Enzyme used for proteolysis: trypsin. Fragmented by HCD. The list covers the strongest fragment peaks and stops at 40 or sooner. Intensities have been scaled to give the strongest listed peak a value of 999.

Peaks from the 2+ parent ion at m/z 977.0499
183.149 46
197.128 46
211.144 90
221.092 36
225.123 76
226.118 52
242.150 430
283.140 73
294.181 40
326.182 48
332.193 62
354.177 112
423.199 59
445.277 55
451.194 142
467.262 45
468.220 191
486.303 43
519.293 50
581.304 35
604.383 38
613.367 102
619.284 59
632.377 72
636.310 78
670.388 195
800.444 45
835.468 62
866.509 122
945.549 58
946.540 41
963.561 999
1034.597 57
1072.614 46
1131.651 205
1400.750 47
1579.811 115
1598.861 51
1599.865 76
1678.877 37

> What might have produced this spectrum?
LQIPAGGANPAPPVGPALGQK
Chance of being right: 0.99

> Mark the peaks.
183.149 = IP-CO internal; 197.128 = PV internal; 211.144 = IP internal; 225.123 = b2-NH3; 226.118 = PAG internal; 242.150 = b2; 283.140 = ANP internal; 294.181 = PPV internal; 332.193 = y3; 354.177 = ANPA internal; 445.277 = y4; 467.262 = PALGQ internal; 468.220 = PAGGAN internal; 519.293 = PAPPVG internal; 613.367 = y6; 670.388 = y7; 866.509 = y9; 946.540 = y10-NH3; 963.561 = y10; 1034.597 = y11; 1131.651 = y12; 1598.861 = y18; 1599.865 = y18 13C

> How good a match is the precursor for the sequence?
Since the calculated m/z is 977.0494, the error works out to +0.5 ppm.